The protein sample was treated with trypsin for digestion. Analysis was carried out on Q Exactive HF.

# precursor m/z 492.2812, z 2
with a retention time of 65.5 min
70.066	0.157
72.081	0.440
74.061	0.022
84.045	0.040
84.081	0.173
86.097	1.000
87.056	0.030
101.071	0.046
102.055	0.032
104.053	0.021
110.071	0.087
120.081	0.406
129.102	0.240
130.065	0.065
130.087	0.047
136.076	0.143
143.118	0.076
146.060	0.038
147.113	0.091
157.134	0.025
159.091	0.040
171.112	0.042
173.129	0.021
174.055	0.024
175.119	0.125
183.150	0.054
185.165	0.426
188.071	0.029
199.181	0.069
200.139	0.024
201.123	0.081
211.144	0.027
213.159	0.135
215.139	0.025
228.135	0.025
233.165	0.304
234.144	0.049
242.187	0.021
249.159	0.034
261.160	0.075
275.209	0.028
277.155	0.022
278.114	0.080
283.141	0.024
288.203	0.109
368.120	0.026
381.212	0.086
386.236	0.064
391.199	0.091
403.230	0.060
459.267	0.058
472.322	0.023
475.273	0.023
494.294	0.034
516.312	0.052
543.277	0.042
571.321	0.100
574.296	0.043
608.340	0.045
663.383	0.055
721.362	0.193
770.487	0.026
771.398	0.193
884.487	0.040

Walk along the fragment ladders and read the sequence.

The precursor ion (m/z 492.2812, charge 2+) has a neutral mass of 982.548 Da.

y ladder (C-terminus first), start = water + proton (19.018):
y1 147.113: +128.095 = K
y2 234.144: +87.031 = S
y3 381.212: +147.068 = F
y4 494.294: +113.082 = L/I
y5 608.340: +114.046 = N
y6 771.398: +163.058 = Y
y7 884.487: +113.089 = L/I
Going from the last y ion to the whole peptide (MH+): 99.07 = V

Matched to VLYNLFSK, 982.549 Da calc. Telling L from I takes more than these masses.

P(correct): 0.99
Peak annotations: imm(L/I) (86.097), imm(V) (72.081), a2 (185.165), imm(F) (120.081), int LF-CO (233.165), y1-H2O (129.102), y6 (771.398), imm(K-NH3) (84.081), imm(Y) (136.076), b2 (213.159), y1 (147.113), int LYN (391.199), y3 (381.212), int YN (278.114), int LF (261.160), y2 (234.144), y1-NH3 (130.087), y5 (608.340), y7 (884.487), y4 (494.294), int LY-CO (249.159), imm(N) (87.056), int NL (228.135), int NL-CO (200.139), int LY (277.155)